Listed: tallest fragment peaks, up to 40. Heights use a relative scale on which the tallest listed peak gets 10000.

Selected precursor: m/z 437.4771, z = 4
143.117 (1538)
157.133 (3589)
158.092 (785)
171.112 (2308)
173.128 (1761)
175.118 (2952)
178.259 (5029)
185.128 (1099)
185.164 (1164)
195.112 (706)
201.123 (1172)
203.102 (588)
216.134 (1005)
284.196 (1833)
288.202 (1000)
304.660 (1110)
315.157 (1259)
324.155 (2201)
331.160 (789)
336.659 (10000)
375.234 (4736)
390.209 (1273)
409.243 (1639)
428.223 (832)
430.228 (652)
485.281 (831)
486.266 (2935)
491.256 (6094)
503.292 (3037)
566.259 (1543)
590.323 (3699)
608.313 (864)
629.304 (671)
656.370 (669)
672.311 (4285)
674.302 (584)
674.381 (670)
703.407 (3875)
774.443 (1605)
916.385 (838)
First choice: SKDVEDEKEAIQSLR
ID confidence: near certain, 99%
Close rivals: nothing close
Formula: C72H123N21O29
Monoisotopic mass: 1745.8796 Da
Mass error: -0.2 ppm
Intensity explained: 25%
Backbone bonds with an ion: 9 of 14
Interpreted peaks: 158.09 y(1)-NH3; 175.12 y(1); 216.13 b(2); 288.20 y(2); 331.16 b(3); 375.23 y(3); 430.23 b(4); 485.28 y(4)-H2O; 486.27 y(4)-NH3; 503.29 y(4); 566.26 b(10)(2+); 674.30 b(6)

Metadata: The proteins underwent trypsin digestion. Fragmentation was carried out by HCD, with Orbitrap Fusion Lumos as the instrument.